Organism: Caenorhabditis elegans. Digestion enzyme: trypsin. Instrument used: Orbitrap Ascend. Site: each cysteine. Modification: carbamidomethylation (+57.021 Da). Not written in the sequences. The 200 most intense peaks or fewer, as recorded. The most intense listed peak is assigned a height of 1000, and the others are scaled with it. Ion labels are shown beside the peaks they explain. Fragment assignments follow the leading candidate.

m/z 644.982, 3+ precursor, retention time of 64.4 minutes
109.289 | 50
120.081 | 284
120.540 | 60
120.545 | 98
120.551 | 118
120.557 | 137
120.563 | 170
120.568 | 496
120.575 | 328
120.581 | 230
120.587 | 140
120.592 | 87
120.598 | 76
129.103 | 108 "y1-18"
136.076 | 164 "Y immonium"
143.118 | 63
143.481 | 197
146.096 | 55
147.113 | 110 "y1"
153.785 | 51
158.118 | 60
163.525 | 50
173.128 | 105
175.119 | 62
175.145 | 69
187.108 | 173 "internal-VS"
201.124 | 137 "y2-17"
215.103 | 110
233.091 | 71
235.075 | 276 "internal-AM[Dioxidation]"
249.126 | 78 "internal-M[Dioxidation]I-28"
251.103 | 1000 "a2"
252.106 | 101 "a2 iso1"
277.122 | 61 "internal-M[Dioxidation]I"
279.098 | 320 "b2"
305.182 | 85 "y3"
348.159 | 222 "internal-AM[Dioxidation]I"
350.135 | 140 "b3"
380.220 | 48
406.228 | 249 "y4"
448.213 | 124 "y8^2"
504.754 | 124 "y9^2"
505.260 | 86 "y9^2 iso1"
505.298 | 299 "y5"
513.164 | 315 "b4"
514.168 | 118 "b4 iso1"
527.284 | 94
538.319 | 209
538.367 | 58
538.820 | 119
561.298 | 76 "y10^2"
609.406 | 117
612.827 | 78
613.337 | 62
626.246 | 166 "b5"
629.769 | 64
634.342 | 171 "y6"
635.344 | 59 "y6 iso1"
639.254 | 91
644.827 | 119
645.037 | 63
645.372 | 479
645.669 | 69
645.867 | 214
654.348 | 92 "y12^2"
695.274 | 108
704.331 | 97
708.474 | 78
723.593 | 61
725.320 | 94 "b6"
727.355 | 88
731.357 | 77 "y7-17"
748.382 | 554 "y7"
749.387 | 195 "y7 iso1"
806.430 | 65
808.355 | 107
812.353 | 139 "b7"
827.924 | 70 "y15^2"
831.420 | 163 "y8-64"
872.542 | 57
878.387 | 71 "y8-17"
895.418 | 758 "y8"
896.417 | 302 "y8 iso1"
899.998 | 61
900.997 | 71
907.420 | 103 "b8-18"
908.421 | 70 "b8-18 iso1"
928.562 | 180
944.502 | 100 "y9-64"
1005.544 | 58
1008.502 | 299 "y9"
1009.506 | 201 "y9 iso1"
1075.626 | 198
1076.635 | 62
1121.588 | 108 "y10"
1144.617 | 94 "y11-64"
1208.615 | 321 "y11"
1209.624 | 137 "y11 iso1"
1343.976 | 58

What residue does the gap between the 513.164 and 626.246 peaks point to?
Gap 113.082: leucine or isoleucine (L/I), residue mass 113.084.

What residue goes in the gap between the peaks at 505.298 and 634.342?
Spacing 129.044 -> glutamate (E), residue mass 129.043.

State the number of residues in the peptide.
17 residues in total.

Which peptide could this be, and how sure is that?
DYAM[Dioxidation]IVSLLM[Oxidation]NEVTSAK, strong, 90%

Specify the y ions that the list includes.
y1, y3, y4, y5, y6, y7, y8, y9, y10, y11, y12 and y15.

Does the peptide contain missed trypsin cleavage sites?
None present.

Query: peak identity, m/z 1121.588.
m/z 1121.588 represents y10, namely the last 10 residues (LLMNEVTSAK), charge 1+.

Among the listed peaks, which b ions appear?
b2, b3, b4, b5, b6 and b7.